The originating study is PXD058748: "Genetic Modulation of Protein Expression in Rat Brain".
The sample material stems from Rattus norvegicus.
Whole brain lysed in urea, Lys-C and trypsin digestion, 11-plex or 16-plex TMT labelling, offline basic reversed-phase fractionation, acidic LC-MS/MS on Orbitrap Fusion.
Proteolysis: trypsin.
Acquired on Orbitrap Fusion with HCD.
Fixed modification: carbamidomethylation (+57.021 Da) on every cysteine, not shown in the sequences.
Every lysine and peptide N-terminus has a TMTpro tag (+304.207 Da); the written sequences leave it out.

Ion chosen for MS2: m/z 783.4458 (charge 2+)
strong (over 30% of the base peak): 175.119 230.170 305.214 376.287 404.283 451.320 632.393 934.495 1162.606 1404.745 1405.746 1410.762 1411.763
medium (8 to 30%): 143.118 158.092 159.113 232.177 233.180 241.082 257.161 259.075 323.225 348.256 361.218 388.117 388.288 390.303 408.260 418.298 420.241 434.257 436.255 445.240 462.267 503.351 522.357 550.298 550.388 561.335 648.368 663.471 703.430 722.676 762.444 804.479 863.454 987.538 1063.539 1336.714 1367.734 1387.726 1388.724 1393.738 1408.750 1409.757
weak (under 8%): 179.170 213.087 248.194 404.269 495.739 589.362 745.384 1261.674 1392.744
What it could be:
1. VVEATNSVTSVR [0.99]
Elemental formula: C60[13C]7H117N17[15N]2O23
Error: +1.6 ppm
Explained intensity: 41%
Cleavages seen: 10 of 11
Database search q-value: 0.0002
Protein's organism: Rattus norvegicus
Observed mass: 1564.877 Da
What each peak is: 158.092 -> y1-NH3 | 175.119 -> y1 | 257.161 -> y2-NH3 | 305.214 -> cleaved tag | 361.218 -> y3 | 376.287 -> a1 | 404.283 -> b1 | 445.240 -> y4-NH3 | 462.267 -> y4 | 503.351 -> b2 | 561.335 -> y5 | 632.393 -> b3 | 648.368 -> y6 | 703.430 -> b4 | 745.384 -> y7-NH3 | 804.479 -> b5 | 863.454 -> y8 | 934.495 -> y9 | 987.538 -> b7-H2O | 1063.539 -> y10 | 1162.606 -> y11